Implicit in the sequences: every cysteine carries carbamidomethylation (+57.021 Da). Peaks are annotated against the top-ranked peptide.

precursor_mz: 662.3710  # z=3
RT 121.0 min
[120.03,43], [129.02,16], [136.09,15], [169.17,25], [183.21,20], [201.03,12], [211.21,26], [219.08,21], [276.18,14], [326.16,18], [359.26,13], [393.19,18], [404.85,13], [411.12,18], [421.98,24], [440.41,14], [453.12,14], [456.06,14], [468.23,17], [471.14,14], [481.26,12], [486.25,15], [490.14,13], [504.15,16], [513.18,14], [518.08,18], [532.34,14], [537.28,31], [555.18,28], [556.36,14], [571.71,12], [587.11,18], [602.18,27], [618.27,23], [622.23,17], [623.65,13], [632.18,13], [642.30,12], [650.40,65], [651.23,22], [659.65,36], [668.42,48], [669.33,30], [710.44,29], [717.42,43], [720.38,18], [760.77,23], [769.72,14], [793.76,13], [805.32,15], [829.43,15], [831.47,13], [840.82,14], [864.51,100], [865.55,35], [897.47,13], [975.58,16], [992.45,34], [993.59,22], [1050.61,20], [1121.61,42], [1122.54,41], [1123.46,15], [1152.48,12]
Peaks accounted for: 276.18 -> y(2) +EK, 490.14 -> y(4) +TL, 618.27 -> y(5) +Q, 717.42 -> y(6) +V, 359.26 -> y(6) 2+, 864.51 -> y(7) +F, 992.45 -> y(8) +Q, 659.65 -> y(11) 2+ +PVE, 831.47 -> y(15) 2+, 211.21 -> b(2) +PL, 411.12 -> b(4) +LS, 468.23 -> b(5) +G, 555.18 -> b(6) +S, 668.42 -> b(7) +I, 537.28 -> b(6)-H2O, 183.21 -> a(2), 650.40 -> b(7)-H2O or y(11)-H2O 2+, 975.58 -> b(10)-H2O or y(8)-NH3, 1121.61 -> y(9) or b(11), 120.03 -> F immonium, 556.36 -> b(6) M+1, 865.55 -> y(7) M+1
Candidates, best first:
- PLLSGSIPVEQFVQTLEK, 99%
Mods: none; Chemical formula: C91H149N21O28; Calculated mass: 1984.0881 Da; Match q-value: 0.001; Taxon: Homo sapiens; Precursor neutral mass: 1984.091 Da; Order taken from the database: P1-L2, P8-E10, T15-L16, E17-K18

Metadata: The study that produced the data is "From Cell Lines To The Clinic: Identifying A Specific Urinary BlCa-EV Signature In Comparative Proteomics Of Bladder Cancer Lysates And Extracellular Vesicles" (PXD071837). Derived from Homo sapiens. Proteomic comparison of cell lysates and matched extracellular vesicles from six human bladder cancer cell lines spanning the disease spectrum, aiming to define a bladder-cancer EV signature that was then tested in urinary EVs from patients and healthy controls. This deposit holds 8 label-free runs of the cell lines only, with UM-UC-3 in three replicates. Proteolysis: trypsin. Which instrument and fragmentation? Orbitrap Eclipse and HCD. Fragments were measured at unit resolution, so match them within 0.5 m/z.